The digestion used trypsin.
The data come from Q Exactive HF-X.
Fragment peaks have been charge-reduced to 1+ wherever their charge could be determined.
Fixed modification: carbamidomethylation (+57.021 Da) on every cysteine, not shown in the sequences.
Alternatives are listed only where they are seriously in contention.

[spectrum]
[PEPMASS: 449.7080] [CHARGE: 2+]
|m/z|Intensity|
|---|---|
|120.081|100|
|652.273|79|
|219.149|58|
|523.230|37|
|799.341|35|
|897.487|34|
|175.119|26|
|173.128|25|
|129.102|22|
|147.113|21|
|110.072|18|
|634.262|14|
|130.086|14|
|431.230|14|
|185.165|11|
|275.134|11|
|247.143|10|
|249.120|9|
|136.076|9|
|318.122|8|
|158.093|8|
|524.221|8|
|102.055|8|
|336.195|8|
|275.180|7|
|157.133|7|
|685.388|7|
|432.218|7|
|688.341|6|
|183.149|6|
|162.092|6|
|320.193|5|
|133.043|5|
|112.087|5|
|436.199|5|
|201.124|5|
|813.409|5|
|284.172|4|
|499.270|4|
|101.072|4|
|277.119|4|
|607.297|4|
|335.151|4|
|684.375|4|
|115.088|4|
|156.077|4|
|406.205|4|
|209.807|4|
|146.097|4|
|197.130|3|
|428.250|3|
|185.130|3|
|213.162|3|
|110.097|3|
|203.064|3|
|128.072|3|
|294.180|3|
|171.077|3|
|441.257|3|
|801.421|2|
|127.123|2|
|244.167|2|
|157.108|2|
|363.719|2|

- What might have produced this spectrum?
  VFESTCR (prob. 0.99)

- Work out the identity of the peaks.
  y_1 = 175.12, y_2 = 335.15, y_3 = 436.20, y_4 = 523.23, y_5 = 652.27, y_6 = 799.34, b_2 = 247.14, y_1-H2O = 157.11, y_1-NH3 = 158.09, y_2-NH3 = 318.12, y_5-H2O = 634.26, a_2 = 219.15, int(FE) = 277.12, E immonium = 102.06, R-NH3 immonium = 112.09, F immonium = 120.08, C(cam) immonium = 133.04

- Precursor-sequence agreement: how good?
  Theoretical m/z 449.7080; mass error 0.0 ppm.

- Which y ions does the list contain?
  y1, y2, y3, y4, y5 and y6.